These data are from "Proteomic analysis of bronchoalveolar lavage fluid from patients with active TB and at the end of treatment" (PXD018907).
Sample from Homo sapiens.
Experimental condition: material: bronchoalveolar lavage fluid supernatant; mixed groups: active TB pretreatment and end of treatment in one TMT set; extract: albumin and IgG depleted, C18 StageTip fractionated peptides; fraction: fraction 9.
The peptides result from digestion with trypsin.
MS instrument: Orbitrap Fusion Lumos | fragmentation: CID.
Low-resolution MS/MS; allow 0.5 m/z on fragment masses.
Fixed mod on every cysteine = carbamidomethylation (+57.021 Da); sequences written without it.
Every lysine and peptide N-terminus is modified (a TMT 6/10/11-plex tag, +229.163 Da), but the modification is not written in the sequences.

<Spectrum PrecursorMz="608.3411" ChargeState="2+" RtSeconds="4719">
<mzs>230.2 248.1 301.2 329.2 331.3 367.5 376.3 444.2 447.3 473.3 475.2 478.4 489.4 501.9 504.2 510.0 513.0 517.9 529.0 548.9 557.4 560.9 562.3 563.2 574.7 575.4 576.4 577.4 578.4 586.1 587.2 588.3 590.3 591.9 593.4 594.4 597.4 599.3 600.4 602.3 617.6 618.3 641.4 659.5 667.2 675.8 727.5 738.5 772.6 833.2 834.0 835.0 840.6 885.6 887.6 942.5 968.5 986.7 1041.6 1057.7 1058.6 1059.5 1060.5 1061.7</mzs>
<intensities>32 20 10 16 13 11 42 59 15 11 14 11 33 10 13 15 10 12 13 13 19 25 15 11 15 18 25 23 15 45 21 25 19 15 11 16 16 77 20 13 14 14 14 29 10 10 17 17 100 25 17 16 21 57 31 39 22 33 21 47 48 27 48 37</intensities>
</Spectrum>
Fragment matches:
331.3: y3 or b1
444.2: y4
478.4: b2
575.4: y5
599.3: parent-H2O++
641.4: b3
738.5: y6
772.6: b4
885.6: y7 or b5
942.5: b6
1041.6: b7
Proposed sequence: TFYMLGVR (prob. 0.99)
Modified residues: only the fixed ones | Formula: C54[13C]4H91N12[15N]O13S | Calculated mass: 1214.6685 Da | Error: -0.7 ppm | Intensity explained: 28% | Bonds covered: 5 of 7